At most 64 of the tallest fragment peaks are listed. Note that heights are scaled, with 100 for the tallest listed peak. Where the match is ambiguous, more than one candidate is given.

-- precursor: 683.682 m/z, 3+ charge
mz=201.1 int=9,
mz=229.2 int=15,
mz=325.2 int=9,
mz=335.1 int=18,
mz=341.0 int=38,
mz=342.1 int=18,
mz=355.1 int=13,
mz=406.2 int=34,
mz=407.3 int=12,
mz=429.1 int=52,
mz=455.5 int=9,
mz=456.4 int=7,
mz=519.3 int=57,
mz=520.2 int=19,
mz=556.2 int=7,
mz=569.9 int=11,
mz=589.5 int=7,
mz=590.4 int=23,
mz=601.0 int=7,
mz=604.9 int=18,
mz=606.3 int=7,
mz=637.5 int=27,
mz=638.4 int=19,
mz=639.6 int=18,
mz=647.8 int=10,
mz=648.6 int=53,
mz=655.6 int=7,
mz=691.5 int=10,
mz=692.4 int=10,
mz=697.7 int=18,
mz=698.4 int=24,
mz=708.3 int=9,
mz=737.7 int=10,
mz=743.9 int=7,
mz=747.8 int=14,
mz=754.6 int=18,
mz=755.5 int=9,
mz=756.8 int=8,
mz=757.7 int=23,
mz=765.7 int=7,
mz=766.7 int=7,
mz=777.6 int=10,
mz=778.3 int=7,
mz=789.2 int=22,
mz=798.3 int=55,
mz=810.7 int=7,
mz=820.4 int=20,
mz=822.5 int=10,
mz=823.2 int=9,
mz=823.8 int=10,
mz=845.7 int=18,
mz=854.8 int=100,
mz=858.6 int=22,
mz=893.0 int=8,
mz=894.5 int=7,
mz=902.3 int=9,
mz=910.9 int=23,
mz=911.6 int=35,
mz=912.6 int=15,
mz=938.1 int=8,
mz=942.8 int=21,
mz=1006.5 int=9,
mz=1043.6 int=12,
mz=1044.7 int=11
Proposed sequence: DLIITVVSAMGEETALAC(cam)R
Certainty: 99%
Next best: none
Modifications: carbamidomethylation on C18
Elemental formula: C86H149N23O30S2
Intensity explained: 56%
Protein: Eukaryotic translation initiation factor 5A-1 (tif51a, P56289)
Residues: 134-152
Taxon: Schizosaccharomyces pombe
Neutral mass: 2048.024 Da
Order not shown by the fragments: D1-L2, A9-M10, G11-E12
Marked peaks: y2 = 335.1; y3 = 406.2; y4 = 519.3; y5 = 590.4; y6 = 691.5; y7 = 820.4; y9 = 1006.5; y11++ = 604.9; y12++ = 648.6; y13++ = 697.7; y14++ = 747.8; y15++ = 798.3; y16++ = 854.8; y17++ = 910.9; b2 = 229.2; b4 = 455.5; b5 = 556.2; b6 = 655.6; b7 = 754.6; b10 = 1043.6; b15++ = 765.7; b16++ = 822.5; b18++ = 938.1; b6-H2O = 637.5; b9-H2O = 894.5; b12-H2O++ = 606.3; b15-H2O++ = 756.8; a2 = 201.1; y3 isotope = 407.3; y4 isotope = 520.2; b7 isotope = 755.5

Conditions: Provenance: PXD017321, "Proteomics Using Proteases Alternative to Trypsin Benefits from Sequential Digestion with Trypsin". Taxonomy: Schizosaccharomyces pombe OY26. The sample: strain: oy26; material: whole cell lysate; extract: in-gel digest with AspN. Proteins were digested with Asp-N. MS2 spectra: CID, acquired on LTQ Orbitrap Elite. MS2 resolution: low (0.5 m/z tolerance).